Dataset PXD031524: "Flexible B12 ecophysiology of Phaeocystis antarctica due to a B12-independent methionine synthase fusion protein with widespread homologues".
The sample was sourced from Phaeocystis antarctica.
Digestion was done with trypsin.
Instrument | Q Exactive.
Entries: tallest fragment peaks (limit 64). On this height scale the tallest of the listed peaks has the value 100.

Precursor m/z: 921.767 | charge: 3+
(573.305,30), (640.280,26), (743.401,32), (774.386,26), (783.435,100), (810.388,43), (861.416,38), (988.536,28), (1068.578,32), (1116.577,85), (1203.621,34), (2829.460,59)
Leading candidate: EIMEHVAPAGSM[Oxidation]YQAGTLSGNPLAM[Oxidation]R
ID confidence: tentative, 60%
Peak labels:
  640.280 b5
  774.386 y7
  810.388 b7
  861.416 y8
  1068.578 y11-CH4SO
  1203.621 y12